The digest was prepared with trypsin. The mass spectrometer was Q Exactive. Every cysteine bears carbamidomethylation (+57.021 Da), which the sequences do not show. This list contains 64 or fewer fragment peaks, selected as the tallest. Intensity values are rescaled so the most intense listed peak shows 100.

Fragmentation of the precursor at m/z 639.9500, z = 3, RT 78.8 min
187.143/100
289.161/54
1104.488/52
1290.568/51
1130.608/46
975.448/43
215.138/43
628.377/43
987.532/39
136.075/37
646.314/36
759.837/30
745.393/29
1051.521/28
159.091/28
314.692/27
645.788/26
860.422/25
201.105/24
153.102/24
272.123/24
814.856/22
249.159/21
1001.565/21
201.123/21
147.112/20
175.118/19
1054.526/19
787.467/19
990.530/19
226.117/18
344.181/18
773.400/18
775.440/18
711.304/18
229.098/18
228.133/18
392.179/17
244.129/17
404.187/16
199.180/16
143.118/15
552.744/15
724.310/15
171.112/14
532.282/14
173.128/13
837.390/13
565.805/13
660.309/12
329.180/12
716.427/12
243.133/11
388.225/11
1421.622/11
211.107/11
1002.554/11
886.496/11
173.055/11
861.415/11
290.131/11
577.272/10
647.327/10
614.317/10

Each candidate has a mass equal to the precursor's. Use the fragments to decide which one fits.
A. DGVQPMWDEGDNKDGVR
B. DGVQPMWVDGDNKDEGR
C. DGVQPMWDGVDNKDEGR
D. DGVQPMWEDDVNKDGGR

D, i.e. DGVQPMWEDDVNKDGGR. Matching b and y ions: 11 for A, 10 for B, 10 for C and 15 for D.

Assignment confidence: 99%
Identified fragments:
imm W: 159.091
b2: 173.055
y1: 175.118
a3: 244.129
b3: 272.123
y3: 289.161
y4: 404.187
y5: 532.282
y10(2+): 552.744
y11(2+): 645.788
y12(2+): 711.304
y7: 745.393
y13(2+): 759.837
y14-18(2+): 814.856
y8: 860.422
y9: 975.448
y10: 1104.488
y11: 1290.568